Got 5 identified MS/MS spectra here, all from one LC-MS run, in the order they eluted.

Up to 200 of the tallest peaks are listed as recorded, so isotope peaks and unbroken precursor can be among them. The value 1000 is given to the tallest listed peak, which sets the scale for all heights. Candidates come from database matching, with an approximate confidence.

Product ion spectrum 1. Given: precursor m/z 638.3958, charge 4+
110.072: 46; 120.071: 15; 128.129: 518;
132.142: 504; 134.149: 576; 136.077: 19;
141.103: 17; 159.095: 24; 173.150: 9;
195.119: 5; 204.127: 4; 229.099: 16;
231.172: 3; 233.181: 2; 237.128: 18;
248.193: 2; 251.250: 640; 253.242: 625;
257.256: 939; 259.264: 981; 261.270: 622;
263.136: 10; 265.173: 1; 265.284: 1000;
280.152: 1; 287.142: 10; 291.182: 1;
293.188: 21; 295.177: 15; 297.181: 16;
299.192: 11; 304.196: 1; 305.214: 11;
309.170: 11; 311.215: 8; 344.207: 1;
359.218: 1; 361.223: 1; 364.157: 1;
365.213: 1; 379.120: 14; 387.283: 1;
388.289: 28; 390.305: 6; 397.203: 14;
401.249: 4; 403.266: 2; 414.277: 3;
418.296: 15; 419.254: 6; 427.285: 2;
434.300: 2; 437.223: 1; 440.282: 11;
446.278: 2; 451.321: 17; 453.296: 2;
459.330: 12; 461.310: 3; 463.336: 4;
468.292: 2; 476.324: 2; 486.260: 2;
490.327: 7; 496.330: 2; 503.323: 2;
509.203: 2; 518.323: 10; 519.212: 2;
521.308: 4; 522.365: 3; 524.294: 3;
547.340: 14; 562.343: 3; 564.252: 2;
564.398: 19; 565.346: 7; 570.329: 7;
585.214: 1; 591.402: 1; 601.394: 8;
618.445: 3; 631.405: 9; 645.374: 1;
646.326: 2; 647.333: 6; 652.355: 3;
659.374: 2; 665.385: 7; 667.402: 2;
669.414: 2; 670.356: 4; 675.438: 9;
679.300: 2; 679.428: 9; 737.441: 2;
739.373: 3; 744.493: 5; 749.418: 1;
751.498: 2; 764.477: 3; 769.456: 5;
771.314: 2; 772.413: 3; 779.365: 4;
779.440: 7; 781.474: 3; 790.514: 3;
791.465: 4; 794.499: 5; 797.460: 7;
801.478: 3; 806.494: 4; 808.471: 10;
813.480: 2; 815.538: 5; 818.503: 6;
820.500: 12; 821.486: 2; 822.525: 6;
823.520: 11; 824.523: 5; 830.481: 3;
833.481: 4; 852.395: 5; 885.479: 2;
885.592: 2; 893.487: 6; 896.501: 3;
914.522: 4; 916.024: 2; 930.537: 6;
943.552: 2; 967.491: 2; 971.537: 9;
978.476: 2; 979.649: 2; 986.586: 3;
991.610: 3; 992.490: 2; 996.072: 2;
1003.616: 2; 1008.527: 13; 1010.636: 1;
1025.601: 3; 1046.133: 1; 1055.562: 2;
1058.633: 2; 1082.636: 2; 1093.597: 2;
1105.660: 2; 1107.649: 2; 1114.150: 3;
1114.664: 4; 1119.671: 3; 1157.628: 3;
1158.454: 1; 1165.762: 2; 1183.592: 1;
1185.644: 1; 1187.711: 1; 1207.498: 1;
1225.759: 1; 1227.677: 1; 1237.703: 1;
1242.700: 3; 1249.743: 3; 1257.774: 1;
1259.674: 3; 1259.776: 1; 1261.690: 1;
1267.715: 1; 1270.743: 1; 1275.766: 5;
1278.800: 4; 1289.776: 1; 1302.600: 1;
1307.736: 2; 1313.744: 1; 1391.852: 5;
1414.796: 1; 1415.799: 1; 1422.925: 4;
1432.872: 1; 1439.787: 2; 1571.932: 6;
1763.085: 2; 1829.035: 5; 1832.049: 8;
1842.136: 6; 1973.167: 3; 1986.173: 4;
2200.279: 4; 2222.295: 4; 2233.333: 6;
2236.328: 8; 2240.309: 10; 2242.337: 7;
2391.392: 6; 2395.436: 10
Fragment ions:
mz,ion
128.129,reporter ion
132.142,reporter ion
134.149,reporter ion
136.077,imm Y
305.214,intact tag
390.305,a1
418.296,b1
434.300,y1-17
451.321,y1
490.327,b3^2+
547.340,b2
564.398,y2
679.428,y3
790.514,b6^2+
808.471,y4
971.537,y5
979.649,b3
1058.633,y10-17^2+
1571.932,y8
Proposed peptide: (+304.21)-LEK(+304.21)PAK(+304.21)YEDIK(+304.21)
Match confidence: highly likely, 90%
Next best: none close
Residues whose order the peaks leave open: P4-K6

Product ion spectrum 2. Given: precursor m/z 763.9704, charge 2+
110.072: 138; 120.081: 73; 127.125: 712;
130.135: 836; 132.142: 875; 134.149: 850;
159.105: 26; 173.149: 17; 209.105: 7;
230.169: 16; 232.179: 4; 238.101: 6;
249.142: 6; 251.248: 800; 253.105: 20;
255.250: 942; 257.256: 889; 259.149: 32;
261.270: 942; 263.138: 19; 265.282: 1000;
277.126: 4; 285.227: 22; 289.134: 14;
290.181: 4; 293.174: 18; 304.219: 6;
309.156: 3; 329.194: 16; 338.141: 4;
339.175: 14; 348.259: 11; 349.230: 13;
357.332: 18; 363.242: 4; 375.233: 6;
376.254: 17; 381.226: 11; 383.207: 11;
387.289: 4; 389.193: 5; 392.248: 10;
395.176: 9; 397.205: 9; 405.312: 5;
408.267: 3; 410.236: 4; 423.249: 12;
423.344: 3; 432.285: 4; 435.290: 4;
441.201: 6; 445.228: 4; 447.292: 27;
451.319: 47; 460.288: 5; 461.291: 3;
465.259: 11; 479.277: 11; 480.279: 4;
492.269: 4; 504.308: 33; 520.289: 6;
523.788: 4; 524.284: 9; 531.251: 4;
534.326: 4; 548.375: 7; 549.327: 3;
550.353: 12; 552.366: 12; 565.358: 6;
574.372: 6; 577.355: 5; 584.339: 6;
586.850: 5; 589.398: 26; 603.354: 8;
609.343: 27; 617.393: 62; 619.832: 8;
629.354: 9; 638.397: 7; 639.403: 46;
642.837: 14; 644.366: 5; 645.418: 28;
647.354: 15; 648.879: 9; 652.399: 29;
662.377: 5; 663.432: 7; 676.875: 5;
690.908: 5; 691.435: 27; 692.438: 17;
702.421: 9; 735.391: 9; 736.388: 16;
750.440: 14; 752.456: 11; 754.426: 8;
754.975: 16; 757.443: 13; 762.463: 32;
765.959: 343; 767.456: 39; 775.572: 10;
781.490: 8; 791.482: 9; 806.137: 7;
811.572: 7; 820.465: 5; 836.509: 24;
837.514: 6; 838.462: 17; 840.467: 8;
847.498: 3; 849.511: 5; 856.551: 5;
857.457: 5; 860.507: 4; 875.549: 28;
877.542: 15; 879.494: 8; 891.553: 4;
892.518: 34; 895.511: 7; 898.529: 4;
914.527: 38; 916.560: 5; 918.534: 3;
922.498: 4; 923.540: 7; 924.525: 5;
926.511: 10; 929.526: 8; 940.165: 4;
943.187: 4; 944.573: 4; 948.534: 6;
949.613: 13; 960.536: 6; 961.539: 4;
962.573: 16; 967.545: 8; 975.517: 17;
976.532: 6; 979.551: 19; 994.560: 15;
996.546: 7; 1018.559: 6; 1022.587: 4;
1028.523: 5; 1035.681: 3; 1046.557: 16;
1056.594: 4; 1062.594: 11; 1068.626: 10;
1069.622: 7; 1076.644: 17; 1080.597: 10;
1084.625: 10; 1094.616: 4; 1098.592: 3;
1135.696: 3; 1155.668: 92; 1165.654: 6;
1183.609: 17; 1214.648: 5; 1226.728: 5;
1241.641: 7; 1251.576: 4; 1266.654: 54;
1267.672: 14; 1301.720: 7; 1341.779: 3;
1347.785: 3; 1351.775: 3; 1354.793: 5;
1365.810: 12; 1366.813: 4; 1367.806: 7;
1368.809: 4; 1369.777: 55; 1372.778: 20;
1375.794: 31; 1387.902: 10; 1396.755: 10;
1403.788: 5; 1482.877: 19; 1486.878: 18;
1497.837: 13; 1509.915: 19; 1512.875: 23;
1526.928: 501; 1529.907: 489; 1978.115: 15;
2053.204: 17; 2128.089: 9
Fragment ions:
mz,ion
127.125,reporter ion
130.135,reporter ion
132.142,reporter ion
134.149,reporter ion
392.248,b1
451.319,y1
479.277,b2
480.279,b2 iso1
550.353,a3
565.358,y2
652.399,y3
663.432,a4
691.435,b4
692.438,b4 iso1
754.975,parent-18^2+
836.509,y5
837.514,y5 iso1
875.549,b6
944.573,b7-18
949.613,y6
962.573,b7
1076.644,b8
1135.696,y8
Proposed peptide: (+304.21)-SSVLAISNK(+304.21)
Match confidence: highly likely, 90%
Next best: none close
Residues whose order the peaks leave open: A5-I6

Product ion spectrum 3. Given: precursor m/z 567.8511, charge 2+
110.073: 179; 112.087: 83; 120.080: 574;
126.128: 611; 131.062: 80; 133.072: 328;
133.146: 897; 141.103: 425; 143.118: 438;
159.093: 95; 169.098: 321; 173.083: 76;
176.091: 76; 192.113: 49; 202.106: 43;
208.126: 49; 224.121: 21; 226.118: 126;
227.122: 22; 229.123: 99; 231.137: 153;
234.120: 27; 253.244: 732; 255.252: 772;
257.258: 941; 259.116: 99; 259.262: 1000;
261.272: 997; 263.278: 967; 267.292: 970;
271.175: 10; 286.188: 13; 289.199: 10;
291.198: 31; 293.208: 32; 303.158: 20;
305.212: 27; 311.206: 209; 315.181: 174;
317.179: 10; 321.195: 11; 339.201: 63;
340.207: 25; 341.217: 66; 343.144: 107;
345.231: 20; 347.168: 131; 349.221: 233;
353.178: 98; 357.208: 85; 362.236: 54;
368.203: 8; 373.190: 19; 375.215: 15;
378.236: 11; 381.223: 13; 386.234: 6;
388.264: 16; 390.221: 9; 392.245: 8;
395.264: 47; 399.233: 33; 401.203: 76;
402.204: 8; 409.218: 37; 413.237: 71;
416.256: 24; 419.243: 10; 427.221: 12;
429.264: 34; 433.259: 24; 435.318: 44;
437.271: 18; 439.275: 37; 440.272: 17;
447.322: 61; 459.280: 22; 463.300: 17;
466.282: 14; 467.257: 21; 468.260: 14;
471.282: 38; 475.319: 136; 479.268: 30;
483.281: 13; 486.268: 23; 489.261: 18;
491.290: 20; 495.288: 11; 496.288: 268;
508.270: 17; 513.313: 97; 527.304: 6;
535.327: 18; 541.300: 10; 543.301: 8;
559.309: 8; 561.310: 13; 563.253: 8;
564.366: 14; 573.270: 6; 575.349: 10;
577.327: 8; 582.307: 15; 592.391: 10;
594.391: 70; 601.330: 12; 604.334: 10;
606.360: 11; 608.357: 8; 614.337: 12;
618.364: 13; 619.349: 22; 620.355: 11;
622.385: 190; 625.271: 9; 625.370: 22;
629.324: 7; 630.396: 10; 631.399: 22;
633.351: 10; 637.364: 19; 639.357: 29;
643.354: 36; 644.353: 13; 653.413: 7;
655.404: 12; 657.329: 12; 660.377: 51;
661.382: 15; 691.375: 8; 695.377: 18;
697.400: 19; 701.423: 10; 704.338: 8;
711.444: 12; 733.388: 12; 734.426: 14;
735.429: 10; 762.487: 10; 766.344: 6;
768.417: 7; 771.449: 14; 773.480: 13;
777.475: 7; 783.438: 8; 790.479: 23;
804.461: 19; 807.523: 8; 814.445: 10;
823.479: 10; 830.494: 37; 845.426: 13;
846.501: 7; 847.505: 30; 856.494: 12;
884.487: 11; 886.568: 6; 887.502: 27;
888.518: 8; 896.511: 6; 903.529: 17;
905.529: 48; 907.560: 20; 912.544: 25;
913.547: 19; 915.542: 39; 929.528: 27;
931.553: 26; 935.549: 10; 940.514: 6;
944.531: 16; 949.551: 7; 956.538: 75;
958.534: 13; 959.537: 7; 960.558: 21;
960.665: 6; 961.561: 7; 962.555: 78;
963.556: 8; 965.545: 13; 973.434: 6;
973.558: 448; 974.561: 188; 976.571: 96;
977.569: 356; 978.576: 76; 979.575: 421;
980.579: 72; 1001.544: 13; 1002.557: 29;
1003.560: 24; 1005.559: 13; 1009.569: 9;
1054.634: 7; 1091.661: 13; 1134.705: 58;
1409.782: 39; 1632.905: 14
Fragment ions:
mz,ion
112.087,imm R-17
120.080,imm F
126.128,reporter ion
133.146,reporter ion
271.175,y2-17
305.212,intact tag
345.231,y3
362.236,b1
399.233,y4-17
416.256,y4
447.322,a2
475.319,b2
496.288,y5-17
513.313,y5
594.391,a3
622.385,b3
643.354,y6-17
644.353,y6-17 iso1
660.377,y6
661.382,y6 iso1
701.423,b4-18
762.487,a5
773.480,y7
790.479,b5
847.505,b6
Proposed peptide: (+304.21)-GLFPAGIR
Match confidence: highly likely, 90%
Next best: none close
Residues whose order the peaks leave open: I7-R8

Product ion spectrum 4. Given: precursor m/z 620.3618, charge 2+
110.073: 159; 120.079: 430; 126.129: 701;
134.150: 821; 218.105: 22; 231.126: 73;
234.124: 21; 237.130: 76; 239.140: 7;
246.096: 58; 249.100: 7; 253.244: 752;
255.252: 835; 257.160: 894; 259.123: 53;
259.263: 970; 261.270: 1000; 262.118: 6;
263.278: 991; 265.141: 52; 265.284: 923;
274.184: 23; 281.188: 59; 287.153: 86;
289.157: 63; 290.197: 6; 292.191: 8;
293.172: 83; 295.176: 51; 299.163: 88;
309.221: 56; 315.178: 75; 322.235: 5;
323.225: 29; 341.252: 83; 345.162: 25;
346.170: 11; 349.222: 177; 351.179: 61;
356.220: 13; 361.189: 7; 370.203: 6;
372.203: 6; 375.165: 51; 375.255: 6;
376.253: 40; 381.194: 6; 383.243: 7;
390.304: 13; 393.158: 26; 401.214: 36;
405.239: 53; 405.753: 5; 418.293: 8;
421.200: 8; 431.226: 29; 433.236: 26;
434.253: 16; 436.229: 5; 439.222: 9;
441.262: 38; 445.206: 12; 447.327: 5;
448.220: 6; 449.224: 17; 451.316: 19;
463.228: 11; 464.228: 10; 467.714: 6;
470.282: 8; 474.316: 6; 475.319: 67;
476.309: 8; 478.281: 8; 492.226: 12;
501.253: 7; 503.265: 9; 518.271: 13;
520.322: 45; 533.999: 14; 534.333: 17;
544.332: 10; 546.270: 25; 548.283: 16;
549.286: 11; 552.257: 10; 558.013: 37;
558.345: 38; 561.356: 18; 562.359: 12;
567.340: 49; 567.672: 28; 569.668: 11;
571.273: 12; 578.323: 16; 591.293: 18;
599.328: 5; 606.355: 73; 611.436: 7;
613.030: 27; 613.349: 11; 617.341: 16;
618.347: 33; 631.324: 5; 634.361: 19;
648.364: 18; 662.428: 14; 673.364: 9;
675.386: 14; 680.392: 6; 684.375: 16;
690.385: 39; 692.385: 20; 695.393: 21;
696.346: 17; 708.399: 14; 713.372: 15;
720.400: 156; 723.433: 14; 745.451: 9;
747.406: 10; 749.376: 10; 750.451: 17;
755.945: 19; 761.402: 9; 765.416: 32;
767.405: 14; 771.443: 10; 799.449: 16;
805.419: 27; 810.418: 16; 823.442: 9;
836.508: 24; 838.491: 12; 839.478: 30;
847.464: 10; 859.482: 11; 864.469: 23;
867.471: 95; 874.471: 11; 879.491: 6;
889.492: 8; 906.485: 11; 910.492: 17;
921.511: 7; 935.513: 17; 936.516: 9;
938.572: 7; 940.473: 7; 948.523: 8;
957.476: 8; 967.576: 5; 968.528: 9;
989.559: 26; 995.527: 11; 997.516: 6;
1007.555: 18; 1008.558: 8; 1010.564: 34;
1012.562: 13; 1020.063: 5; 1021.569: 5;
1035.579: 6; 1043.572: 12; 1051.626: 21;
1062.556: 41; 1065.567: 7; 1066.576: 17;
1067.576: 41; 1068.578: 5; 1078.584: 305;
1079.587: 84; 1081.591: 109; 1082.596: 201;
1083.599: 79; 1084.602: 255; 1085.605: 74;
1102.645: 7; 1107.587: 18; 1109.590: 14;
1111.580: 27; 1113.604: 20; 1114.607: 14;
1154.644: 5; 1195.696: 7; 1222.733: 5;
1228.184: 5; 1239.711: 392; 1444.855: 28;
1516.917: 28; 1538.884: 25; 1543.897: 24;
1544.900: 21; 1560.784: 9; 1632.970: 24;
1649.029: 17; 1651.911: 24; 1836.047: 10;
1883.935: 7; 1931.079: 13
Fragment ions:
mz,ion
120.079,imm F
126.129,reporter ion
134.150,reporter ion
257.160,y2-17
274.184,y2
376.253,b1
447.327,a2
475.319,b2
520.322,y4
606.355,b3
617.341,y5-17
634.361,y5
720.400,b4
765.416,y6
839.478,a5
864.469,y7
867.471,b5
948.523,b6-18
1239.711,parent
Proposed peptide: (+304.21)-AVMNFVVR
Match confidence: almost certain, 99%
Next best: none close
Residues whose order the peaks leave open: V7-R8

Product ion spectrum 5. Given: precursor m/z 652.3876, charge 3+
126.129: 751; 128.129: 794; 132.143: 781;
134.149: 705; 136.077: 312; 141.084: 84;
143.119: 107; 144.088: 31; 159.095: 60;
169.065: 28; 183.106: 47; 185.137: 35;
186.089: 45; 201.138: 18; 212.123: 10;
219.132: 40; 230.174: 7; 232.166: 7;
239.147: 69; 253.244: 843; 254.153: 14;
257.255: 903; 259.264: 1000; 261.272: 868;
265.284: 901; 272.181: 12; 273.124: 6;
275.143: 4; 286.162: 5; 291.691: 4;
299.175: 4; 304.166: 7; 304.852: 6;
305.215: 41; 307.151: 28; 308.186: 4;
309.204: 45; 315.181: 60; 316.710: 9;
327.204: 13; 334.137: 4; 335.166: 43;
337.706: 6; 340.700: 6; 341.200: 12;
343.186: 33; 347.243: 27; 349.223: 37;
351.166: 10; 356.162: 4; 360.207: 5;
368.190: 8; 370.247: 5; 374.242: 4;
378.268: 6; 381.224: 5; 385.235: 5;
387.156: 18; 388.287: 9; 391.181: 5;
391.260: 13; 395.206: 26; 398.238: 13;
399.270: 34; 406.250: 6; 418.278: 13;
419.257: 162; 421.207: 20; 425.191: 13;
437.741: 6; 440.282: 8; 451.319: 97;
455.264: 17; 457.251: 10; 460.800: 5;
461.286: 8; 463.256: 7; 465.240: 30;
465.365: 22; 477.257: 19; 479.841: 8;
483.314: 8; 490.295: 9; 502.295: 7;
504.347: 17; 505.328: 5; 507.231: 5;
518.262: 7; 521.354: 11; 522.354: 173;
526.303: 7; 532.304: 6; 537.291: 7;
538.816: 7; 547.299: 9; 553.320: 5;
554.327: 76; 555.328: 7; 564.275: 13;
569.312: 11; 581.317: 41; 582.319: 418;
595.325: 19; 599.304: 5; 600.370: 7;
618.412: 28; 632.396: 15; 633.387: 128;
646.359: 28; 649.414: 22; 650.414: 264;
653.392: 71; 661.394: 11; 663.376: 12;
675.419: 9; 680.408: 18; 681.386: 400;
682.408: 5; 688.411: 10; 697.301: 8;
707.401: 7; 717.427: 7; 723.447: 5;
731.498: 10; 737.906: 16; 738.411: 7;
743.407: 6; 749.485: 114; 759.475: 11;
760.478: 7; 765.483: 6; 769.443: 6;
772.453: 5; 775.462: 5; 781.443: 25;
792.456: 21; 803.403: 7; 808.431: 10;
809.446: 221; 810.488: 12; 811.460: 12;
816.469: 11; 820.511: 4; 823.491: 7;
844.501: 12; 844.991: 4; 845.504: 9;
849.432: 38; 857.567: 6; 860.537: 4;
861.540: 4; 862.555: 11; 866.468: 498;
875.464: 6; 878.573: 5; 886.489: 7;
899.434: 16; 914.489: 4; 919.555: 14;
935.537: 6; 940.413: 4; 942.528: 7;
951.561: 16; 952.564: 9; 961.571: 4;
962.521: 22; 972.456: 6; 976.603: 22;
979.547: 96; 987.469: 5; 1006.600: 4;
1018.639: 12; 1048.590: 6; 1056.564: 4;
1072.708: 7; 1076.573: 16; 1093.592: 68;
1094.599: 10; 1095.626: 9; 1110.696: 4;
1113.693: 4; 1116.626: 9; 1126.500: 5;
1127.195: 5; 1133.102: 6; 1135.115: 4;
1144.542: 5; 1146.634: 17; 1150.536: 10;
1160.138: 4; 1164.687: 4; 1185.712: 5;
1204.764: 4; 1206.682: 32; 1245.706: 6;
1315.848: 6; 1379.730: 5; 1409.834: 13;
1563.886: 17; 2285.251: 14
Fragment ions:
mz,ion
126.129,reporter ion
128.129,reporter ion
132.143,reporter ion
134.149,reporter ion
136.077,imm Y
305.215,intact tag
327.204,int. NLV
391.260,a1
398.238,int. VQGI
419.257,b1
440.282,int. INLV
451.319,y1
504.347,y2-18
505.328,y2-17
522.354,y2
554.327,a2
555.328,a2 iso1
582.319,b2
633.387,y3-17
650.414,y3
663.376,b3-18
681.386,b3
749.485,y4
809.446,b4
849.432,b5-17
862.555,y5
866.468,b5
951.561,a6
952.564,a6 iso1
962.521,b6-17
976.603,y6
979.547,b6
1076.573,b7-17
1093.592,b7
1094.599,b7 iso1
1206.682,b8
Proposed peptide: (+304.21)-NYVQGINLVQAK(+304.21)
Match confidence: almost certain, 99%
Next best: none close
Residues whose order the peaks leave open: none

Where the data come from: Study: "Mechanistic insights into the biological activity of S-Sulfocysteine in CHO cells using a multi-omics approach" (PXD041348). Organism: Cricetulus griseus. Experimental condition: run type: fraction series; strain: CHO-K1 GS; material: cells; extract: tryptic peptides, high pH reversed-phase fraction; fraction: fraction 4. Proteins were subjected to digestion with trypsin. Which instrument? timsTOF Pro.